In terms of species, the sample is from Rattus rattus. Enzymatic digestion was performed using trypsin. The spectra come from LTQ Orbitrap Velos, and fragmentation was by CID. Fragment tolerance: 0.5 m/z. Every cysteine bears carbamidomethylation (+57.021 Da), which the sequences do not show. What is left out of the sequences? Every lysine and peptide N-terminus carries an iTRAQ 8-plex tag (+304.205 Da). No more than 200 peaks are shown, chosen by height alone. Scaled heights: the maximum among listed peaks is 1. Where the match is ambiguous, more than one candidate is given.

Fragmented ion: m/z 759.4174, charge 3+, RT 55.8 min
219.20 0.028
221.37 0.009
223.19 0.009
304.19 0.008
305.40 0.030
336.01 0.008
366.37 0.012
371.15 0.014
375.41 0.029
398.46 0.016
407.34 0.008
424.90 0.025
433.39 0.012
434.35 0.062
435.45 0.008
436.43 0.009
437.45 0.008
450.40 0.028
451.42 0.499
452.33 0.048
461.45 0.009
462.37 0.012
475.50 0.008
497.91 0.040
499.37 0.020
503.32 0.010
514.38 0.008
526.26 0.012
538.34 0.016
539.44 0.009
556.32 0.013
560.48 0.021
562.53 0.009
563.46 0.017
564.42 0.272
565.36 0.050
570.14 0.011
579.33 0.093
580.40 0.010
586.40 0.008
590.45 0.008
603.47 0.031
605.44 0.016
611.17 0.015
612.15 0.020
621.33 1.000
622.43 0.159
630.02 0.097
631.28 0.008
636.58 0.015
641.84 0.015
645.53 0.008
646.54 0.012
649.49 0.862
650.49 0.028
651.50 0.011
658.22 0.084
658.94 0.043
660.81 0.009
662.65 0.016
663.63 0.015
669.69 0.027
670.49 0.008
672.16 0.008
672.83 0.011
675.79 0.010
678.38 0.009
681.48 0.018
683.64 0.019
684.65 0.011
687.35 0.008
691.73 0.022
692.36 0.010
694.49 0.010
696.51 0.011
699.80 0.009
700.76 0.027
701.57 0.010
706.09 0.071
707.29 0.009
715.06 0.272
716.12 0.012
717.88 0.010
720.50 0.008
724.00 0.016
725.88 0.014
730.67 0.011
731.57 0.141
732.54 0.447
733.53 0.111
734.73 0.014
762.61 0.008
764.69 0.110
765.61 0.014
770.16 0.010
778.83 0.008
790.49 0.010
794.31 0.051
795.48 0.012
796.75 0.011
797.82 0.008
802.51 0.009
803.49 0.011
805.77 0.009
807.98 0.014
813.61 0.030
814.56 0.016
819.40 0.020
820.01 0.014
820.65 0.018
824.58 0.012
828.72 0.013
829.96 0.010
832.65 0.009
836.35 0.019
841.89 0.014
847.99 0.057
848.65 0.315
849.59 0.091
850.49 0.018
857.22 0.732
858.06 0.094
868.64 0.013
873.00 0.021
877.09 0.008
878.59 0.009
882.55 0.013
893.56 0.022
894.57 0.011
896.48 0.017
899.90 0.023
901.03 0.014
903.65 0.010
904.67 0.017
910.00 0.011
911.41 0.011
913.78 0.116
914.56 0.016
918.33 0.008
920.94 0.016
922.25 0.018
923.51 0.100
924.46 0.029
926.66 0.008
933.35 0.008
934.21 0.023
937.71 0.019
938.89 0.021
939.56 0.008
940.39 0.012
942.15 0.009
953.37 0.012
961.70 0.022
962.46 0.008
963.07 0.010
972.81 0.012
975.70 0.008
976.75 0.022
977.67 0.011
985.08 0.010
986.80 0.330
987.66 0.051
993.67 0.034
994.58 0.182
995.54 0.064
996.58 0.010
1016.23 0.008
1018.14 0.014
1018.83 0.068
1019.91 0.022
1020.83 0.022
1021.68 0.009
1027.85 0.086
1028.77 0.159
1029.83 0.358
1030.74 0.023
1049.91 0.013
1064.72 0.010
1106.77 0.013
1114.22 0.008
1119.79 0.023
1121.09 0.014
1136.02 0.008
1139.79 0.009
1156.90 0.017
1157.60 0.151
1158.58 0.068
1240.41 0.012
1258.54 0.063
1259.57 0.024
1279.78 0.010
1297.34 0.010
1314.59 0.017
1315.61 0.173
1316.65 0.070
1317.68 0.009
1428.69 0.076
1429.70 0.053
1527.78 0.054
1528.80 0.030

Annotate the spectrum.
375.41 = y4++, 424.90 = y5++, 451.42 = y1, 452.33 = y1 13C, 560.48 = y8++, 564.42 = y2, 565.36 = y2 13C, 579.33 = b7++, 603.47 = y3-H2O, 621.33 = y3, 622.43 = y3 13C, 630.02 = b8++, 649.49 = b9-H2O++, 658.22 = b9++, 706.09 = b10-H2O++, 715.06 = b10++, 731.57 = y4-H2O, 732.54 = y4-NH3, 733.53 = y4-NH3 13C, 764.69 = b11++, 794.31 = b4, 795.48 = b4 13C, 847.99 = b13-H2O++, 848.65 = y5, 849.59 = y5 13C, 857.22 = b13++, 913.78 = b14++ or y14-NH3++, 923.51 = b5, 924.46 = b5 13C, 961.70 = y6, 994.58 = b6, 995.54 = b6 13C, 1018.83 = y7, 1019.91 = y7 13C, 1119.79 = y8, 1157.60 = b7, 1158.58 = b7 13C, 1258.54 = b8, 1259.57 = b8 13C, 1315.61 = b9, 1316.65 = b9 13C, 1428.69 = b10, 1429.70 = b10 13C, 1527.78 = b11, 1528.80 = b11 13C

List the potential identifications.
ESCLEAYTGIVQGLK
Assignment confidence: secure, 99%

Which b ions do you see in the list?
b4, b5, b6, b7, b8, b9, b10, b11 and b13.